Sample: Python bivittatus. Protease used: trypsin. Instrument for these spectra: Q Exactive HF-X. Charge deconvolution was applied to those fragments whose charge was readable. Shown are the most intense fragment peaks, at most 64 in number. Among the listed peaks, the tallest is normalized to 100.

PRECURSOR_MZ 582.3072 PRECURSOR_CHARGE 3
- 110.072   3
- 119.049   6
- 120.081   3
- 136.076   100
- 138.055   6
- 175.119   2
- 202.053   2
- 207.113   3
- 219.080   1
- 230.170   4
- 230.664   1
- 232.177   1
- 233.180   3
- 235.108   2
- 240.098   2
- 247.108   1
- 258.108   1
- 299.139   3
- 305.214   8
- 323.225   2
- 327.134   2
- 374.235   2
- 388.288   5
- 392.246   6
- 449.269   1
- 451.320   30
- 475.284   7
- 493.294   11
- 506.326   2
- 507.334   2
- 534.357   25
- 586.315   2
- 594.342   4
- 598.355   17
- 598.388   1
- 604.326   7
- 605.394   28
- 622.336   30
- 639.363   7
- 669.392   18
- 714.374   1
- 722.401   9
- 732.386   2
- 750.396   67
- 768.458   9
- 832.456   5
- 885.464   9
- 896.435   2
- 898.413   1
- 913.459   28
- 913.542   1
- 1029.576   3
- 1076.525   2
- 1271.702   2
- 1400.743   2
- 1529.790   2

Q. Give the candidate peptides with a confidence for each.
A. (+304.21)-STEQYYAM(+15.99)K(+304.21), almost certain, 99%

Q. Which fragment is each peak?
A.
136.076,imm Y
207.113,internal-YA-CO
219.080,internal-AM(+15.99)
235.108,internal-YA
240.098,internal-EQ-H2O
258.108,internal-EQ
299.139,internal-YY-CO
305.214,whole tag
327.134,internal-YY
392.246,b(1)
451.320,y(1)
475.284,b(2)-H2O
493.294,b(2)
534.357,y(2)-CH4SO
594.342,a(3)
598.355,y(2)
604.326,b(3)-H2O
605.394,y(3)-CH4SO
622.336,b(3)
669.392,y(3)
722.401,a(4)
732.386,b(4)-H2O
750.396,b(4)
768.458,y(4)-CH4SO
832.456,y(4)
885.464,a(5)
896.435,b(5)-NH3
913.459,b(5)
1076.525,b(6)

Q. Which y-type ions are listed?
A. y1, y2, y3 and y4.

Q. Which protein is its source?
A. cAMP-dependent protein kinase (PRKACB, A0A9F2KV42), residues 112 to 120.

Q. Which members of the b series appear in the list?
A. b1, b2, b3, b4, b5 and b6.